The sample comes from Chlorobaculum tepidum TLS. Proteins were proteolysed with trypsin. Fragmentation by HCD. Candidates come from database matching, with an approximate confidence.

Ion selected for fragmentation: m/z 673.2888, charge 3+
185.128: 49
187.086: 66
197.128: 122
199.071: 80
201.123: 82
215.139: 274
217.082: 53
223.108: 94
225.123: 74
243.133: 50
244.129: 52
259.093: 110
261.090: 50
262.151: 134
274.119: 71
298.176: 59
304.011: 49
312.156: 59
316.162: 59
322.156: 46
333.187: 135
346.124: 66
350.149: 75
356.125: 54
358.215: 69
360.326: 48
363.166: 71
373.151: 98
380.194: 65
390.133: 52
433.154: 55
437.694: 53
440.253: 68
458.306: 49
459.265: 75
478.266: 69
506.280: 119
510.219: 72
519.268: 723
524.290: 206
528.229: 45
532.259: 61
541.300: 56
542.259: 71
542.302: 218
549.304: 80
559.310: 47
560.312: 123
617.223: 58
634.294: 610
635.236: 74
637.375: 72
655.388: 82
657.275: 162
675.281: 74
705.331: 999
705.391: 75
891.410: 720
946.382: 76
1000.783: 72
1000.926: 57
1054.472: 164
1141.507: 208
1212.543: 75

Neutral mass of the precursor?
The m/z less the proton mass (1.00728), all multiplied by 3, is 2016.845 Da.

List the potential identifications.
ELSSEEMASYWADWASR
P(correct): 0.99

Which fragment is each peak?
y6 at 705.331, y4 at 519.268, y7 at 891.410, y5 at 634.294, a2 at 215.139, y9 at 1141.507, y8 at 1054.472, b6-H2O at 657.275, y3 at 333.187, y2 at 262.151, int EE at 259.093, int WAD at 373.151, int LS at 201.123, int SE-H2O at 199.071, b9-H2O at 946.382, y10 at 1212.543, int YW at 350.149, b2-H2O at 225.123, b6 at 675.281, int SEE at 346.124, y3-NH3 at 316.162, b3-H2O at 312.156, int SSEE at 433.154, y7-NH3^2 at 437.694, int SE at 217.082, int EEM at 390.133, int EM at 261.090, b2 at 243.133, int YW-CO at 322.156, b5-H2O at 528.229